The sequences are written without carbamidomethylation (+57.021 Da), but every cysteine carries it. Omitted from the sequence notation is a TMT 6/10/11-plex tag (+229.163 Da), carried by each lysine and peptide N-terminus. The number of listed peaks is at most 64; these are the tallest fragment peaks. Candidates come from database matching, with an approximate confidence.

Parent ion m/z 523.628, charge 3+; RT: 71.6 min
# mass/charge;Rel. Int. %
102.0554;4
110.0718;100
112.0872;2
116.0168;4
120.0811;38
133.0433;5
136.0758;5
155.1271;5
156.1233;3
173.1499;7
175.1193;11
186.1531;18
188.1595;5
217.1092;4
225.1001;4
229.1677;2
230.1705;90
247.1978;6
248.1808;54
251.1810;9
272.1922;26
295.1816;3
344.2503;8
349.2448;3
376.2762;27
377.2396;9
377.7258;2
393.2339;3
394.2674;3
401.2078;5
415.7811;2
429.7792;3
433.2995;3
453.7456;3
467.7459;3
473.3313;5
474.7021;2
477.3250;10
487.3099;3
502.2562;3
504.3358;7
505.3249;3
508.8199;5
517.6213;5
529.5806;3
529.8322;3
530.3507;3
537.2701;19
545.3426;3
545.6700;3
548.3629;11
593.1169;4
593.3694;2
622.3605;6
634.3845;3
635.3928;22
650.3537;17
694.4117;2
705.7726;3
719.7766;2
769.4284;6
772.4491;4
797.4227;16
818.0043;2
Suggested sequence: FCLFHSATK [confident, 99%]
Modifications: only the fixed ones | Backbone bonds with an ion: 8 of 8 | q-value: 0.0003 | Measured neutral mass: 1567.862 Da | Stretches of unproven order: none
Identified fragments: H immonium 110.07, F immonium 120.08, C(cam) immonium 133.04, internal-HS 225.10, tag ion 230.17, a1 349.24, y1 376.28, b1 377.24, y5-H2O^2 377.73, b5^2 467.75, y2 477.33, b6-H2O^2 502.26, parent-H2O^3 517.62, y3-H2O 530.35, b2 537.27, y3 548.36, a3 622.36, y4 635.39, b3 650.35, a4 769.43, y5 772.45, b4 797.42

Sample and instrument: The sample was obtained from Canis lupus familiaris. Recorded for this sample: material: cerebrospinal fluid; multiplexed groups: intervertebral disc herniation and healthy control, with pooled internal standard. For digestion, trypsin was used. Data acquired on Q Exactive Plus.